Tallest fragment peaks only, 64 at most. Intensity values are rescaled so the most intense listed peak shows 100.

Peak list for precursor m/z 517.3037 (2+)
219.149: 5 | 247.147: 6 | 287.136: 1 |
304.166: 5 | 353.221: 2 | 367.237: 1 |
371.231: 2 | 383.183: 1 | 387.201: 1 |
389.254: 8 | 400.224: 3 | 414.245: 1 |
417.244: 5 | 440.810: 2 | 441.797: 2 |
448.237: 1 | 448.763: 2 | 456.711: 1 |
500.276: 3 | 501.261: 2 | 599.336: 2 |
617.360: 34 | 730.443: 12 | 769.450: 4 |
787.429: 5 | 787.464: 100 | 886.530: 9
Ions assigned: y7 787.46; b6 617.36; b7 730.44; y8 886.53; a4 389.25; b2 247.15; b3 304.17; b4 417.24; a2 219.15; y7-H2O 769.45; y4-H2O 500.28; y3-NH3 400.22; y5-H2O 599.34; y4-NH3 501.26; y2-NH3 287.14
Candidate: FVGLVTLER
Assignment confidence: 0.99
Close rivals: nothing close
PTMs: none; Elemental formula: C48H80N12O13; Error: -3.8 ppm; Explained intensity: 90%; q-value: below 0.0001; Source protein: HlyC/CorC family transporter (Amuc_0381, B2UNA8); Order not fixed by the main ion series: V5-T6, E8-R9

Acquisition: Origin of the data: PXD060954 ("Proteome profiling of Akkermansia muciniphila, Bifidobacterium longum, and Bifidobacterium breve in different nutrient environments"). Sample source (organism): Akkermansia muciniphila ATCC BAA-835. Recorded for this sample: strain: ATCC BAA-835; treatment: monoculture; medium: BHI base medium; material: cell pellet; time: 24 h. The proteins were cleaved with trypsin. The peptides were measured on timsTOF Pro.